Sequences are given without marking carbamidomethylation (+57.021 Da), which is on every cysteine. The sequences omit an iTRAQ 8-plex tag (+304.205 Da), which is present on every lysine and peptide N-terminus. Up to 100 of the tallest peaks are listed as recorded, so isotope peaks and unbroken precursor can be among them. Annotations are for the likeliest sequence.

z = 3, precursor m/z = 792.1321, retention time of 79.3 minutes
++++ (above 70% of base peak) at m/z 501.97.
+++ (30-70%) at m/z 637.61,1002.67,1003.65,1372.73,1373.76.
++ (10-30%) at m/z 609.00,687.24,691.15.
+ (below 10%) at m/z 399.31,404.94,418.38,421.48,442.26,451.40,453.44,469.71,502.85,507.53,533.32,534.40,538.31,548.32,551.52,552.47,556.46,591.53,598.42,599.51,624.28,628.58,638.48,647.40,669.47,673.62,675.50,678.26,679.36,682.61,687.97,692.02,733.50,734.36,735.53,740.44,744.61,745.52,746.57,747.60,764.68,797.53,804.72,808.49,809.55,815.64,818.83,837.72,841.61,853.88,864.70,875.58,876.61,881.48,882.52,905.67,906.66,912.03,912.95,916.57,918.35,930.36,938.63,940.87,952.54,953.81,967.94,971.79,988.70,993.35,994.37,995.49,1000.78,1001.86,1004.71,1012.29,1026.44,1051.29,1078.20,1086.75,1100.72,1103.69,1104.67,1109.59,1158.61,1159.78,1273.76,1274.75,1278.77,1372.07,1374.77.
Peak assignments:
418.38  b1+
501.97  y6++
552.47  b8++
609.00  b9++
637.61  b10++
687.24  b11++
808.49  y4+
809.55  y4+ isotope
875.58  b6+
905.67  y5+
906.66  y5+ isotope
988.70  b7+
1002.67  y6+
1003.65  y6+ isotope
1103.69  b8+
1104.67  b8+ isotope
1273.76  b10+
1274.75  b10+ isotope
1372.73  b11+
Candidates: {"LGSIAEIDLGVPPPIM(+15.99)K": "secure, 99%"}
Mods: oxidation on M16; Monoisotopic mass: 2373.3803 Da; Precursor mass error: -2.4 ppm; Intensity explained: 62%; Cleavages seen: 9 of 16; Order not shown by the fragments: G2-E6, P14-K17

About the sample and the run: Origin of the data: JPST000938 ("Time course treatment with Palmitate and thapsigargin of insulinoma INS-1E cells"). Sample species: Rattus rattus. Conditions of this sample: material: INS-1E insulinoma cells; strain: INS-1E. Peptides were generated by digestion with trypsin. The peptide ions were fragmented by CID; the mass spectrometer was LTQ Orbitrap Velos. Fragment m/z values are accurate only to about 0.5.